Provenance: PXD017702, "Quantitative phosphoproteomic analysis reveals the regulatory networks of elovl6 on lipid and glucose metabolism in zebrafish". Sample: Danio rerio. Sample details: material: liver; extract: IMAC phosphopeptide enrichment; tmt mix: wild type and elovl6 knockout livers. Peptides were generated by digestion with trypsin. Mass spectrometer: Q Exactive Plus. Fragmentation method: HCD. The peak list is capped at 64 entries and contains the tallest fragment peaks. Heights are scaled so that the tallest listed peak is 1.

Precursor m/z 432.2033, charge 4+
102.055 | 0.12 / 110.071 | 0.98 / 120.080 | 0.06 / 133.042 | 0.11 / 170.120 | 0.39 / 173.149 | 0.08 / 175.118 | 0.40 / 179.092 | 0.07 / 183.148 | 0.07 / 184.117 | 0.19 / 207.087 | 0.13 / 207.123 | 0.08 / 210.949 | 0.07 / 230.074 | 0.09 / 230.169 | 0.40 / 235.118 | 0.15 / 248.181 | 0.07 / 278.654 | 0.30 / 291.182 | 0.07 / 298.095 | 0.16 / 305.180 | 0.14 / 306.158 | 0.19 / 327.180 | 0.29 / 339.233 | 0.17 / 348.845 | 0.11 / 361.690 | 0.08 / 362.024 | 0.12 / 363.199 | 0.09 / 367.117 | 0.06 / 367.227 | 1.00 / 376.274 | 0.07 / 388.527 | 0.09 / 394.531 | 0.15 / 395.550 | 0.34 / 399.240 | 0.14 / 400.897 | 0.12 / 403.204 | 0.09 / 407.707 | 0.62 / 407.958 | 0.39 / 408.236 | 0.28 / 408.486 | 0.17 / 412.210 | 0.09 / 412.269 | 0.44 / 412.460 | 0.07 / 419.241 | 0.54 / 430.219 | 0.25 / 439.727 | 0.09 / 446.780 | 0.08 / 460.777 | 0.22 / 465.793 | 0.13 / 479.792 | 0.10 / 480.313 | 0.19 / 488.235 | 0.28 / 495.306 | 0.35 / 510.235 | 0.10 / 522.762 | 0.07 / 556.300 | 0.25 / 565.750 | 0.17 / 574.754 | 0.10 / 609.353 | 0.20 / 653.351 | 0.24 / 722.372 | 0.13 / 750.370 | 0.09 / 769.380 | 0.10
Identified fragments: 175.118: y1+ | 306.158: y2+ | 419.241: y3+ | 556.300: y4+ | 278.654: y4++ | 653.351: y5+ | 327.180: y5++ | 367.227: b1+ | 184.117: b1++ | 480.313: b2+ | 609.353: b3+ | 305.180: b3++ | 769.380: b4+ | 722.372: y6-H3PO4+ | 361.690: y6-H3PO4++ | 430.219: y7-H3PO4++ | 510.235: y8-H3PO4++ | 574.754: y9-H3PO4++ | 488.235: b6-H3PO4++ | 339.233: a1+ | 407.707: p-H3PO4++++ | 207.123: PH-CO internal | 235.118: PH internal | 298.095: C[Carbamidomethyl]H internal | 102.055: Imm-E | 110.071: Imm-H | 133.042: Imm-C(cam) | 230.169: whole tag | 407.958: p-H3PO4++++ isotope
Best match: [TMT6plex]-HLEC[Carbamidomethyl]HS[Phospho]PHLMR [0.99]
PTMs: a TMT 6/10/11-plex tag on the N-terminus, carbamidomethylation on C4 and phosphorylation on S6
Elemental formula: C67[13C]4H114N22[15N]O21PS2
Precursor mass error: -0.1 ppm
Cleavages seen: 9 of 10
Protein match: Uncharacterized protein isoform X1 (zbedx, A0AB32TPV8)
Position in protein: 105-115
Taxon: Danio rerio
Precursor neutral mass: 1724.784 Da